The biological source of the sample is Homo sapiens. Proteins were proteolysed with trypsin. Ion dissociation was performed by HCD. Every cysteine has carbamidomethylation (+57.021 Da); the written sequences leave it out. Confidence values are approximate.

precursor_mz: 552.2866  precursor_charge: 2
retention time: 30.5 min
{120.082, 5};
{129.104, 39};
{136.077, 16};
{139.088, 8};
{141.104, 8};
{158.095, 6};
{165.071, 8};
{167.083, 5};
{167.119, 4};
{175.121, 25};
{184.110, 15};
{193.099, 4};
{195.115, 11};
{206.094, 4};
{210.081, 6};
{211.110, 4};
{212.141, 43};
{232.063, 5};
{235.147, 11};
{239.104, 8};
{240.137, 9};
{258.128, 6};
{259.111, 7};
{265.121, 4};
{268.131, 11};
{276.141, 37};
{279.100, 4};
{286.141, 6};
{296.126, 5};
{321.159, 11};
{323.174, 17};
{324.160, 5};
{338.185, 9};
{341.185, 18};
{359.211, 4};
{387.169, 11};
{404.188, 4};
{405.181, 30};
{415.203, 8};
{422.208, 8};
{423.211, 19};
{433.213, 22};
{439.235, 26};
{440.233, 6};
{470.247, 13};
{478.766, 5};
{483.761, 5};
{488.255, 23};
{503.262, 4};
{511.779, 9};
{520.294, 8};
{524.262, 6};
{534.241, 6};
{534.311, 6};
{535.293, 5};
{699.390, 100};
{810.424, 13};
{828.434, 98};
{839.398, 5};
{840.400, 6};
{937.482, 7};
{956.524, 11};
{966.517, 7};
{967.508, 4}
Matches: {"M[+15.9949]KEFLTYR": 0.99}
Molecular formula: C50H78N12O14S | Mass error: +9.5 ppm | Backbone bonds with an ion: 6 of 7 | Protein: WD repeat and SOCS box-containing protein 2 (WSB2, Q9NYS7) | Protein positions: 395-402 | Precursor neutral mass: 1102.559 Da
Annotation: 175.12 y1+ +R; 338.19 y2+ +Y; 439.24 y3+ +T; 699.39 y5+ +FL; 828.43 y6+ +E; 956.52 y7+ +K; 478.77 y7++; 276.14 b2+ +M[+15.9949]K; 405.18 b3+ +E; 158.10 y1-NH3+; 321.16 y2-NH3+; 422.21 y3-NH3+; 534.31 y4-H2O+; 535.29 y4-NH3+; 810.42 y6-H2O+; 212.14 b2-CH4SO+; 258.13 b2-H2O+; 259.11 b2-NH3+; 341.19 b3-CH4SO+; 488.26 b4-CH4SO+; 534.24 b4-H2O+; 265.12 internal-TY; 120.08 immonium F; 136.08 immonium Y